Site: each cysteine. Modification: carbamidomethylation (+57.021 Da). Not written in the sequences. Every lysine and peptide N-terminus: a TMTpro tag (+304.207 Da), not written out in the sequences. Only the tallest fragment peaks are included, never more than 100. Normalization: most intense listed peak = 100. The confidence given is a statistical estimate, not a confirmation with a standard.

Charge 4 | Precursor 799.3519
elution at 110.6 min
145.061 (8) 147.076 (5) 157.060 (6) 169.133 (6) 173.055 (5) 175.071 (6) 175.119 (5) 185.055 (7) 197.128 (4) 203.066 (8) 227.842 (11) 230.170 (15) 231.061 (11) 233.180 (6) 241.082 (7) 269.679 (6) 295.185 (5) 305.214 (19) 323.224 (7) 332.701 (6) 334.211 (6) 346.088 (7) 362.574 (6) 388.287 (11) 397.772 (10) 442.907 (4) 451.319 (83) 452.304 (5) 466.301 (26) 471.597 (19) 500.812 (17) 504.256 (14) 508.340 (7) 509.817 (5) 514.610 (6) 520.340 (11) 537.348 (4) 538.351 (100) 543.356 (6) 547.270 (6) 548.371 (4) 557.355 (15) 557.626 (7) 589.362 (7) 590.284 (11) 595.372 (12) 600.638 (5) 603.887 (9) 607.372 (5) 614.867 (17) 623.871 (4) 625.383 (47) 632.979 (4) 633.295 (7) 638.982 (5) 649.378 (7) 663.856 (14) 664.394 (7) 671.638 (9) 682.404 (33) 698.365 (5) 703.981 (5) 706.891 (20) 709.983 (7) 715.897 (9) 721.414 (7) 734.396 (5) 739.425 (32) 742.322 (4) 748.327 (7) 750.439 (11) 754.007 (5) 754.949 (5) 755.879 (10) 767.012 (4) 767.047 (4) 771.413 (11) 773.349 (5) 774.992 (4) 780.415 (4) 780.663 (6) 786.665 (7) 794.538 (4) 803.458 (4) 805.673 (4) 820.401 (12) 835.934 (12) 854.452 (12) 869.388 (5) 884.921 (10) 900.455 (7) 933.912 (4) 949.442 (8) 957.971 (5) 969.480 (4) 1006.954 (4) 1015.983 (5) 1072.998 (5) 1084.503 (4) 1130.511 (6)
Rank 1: GKHS[Phospho]LDS[Phospho]DEEEDDDDGGSSK (prob. 0.99)
Modified residues: phosphorylation on S4 and phosphorylation on S7
Elemental formula: C105[13C]21H201N27[15N]6O58P2
Theoretical neutral mass: 3193.3795 Da
Precursor mass error: -0.3 ppm
Intensity explained: 58%
Cleavages seen: 13 of 19
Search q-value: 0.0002
Protein match: CD2 antigen cytoplasmic tail-binding protein 2 (CD2BP2, O95400)
Protein positions: 43-62
Organism: Homo sapiens
Stretches of unproven order: G1-K2, S4-D6, S7-E9, E11-D12
Annotation:
* 145.061 = internal GS
* 147.076 = internal SS-CO
* 157.060 = internal SS-H2O
* 173.055 = internal DG
* 175.071 = internal SS
* 203.066 = internal DD-CO
* 231.061 = internal DD
* 269.679 = y(2)²⁺
* 305.214 = tag ion
* 332.701 = y(4)-H2O²⁺
* 346.088 = internal DDD
* 397.772 = b(2)²⁺
* 442.907 = b(6)³⁺
* 451.319 = y(1)
* 466.301 = b(3)²⁺
* 500.812 = b(4)-H3PO4²⁺
* 520.340 = y(2)-H2O
* 538.351 = y(2)
* 557.355 = b(5)-H3PO4²⁺
* 607.372 = y(3)-H2O
* 614.867 = b(6)-H3PO4²⁺
* 625.383 = y(3)
* 663.856 = b(6)²⁺
* 664.394 = y(4)-H2O
* 682.404 = y(4)
* 698.365 = b(7)-H3PO4²⁺
* 721.414 = y(5)-H2O
* 739.425 = y(5)
* 755.879 = b(8)-H3PO4²⁺
* 794.538 = b(2)
* 820.401 = b(9)-H3PO4²⁺
* 854.452 = y(6)
* 869.388 = b(9)²⁺
* 884.921 = b(10)-H3PO4²⁺
* 933.912 = b(10)²⁺
* 949.442 = b(11)-H3PO4²⁺
* 969.480 = y(7)
* 1006.954 = b(12)-H3PO4²⁺
* 1084.503 = y(8)

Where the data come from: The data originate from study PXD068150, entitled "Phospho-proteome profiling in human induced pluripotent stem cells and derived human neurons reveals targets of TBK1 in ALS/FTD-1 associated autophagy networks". Source organism: Homo sapiens. Sample conditions: method: TMTpro 18-plex, Orbitrap HCD MS2. Proteins were proteolysed with trypsin. The fragments were produced by HCD.